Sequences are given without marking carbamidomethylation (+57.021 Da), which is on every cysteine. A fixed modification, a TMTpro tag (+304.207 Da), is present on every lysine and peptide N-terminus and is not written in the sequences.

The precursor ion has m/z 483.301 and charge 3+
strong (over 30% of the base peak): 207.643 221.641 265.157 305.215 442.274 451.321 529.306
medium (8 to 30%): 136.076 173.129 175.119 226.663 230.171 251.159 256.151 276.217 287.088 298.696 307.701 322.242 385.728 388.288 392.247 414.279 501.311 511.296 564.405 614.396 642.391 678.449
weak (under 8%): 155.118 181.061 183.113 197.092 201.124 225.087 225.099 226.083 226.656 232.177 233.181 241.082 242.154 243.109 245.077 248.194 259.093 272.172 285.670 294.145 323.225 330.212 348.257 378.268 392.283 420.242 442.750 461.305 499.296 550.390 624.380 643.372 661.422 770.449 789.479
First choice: HSIQNIK
Estimated probability: 99%
Close rivals: nothing close
Chemical formula: C52[13C]14H112N14[15N]4O17
Calculated monoisotopic mass: 1446.8804 Da
Share of listed intensity explained: 62%
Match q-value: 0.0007
Species: Rattus norvegicus
Observed mass: 1446.881 Da
Peak labels:
* 173.129 = SI-CO internal
* 183.113 = SI-H2O internal
* 201.124 = SI internal
* 221.641 = b1++
* 243.109 = QN internal
* 256.151 = b2-H2O++
* 265.157 = b2++
* 305.215 = tag ion
* 385.728 = b4++
* 414.279 = a1
* 442.274 = b1
* 442.750 = b5++
* 451.321 = y1
* 499.296 = b6++
* 501.311 = a2
* 511.296 = b2-H2O
* 529.306 = b2
* 564.405 = y2
* 614.396 = a3
* 624.380 = b3-H2O
* 642.391 = b3
* 661.422 = y3-NH3
* 678.449 = y3
* 770.449 = b4
* 789.479 = y4-NH3

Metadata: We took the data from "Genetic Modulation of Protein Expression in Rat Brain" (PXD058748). The specimen is from Rattus norvegicus. Experimental condition: material: whole brain. Enzyme: trypsin. The fragmentation method was HCD, and the measurements were made on Orbitrap Fusion.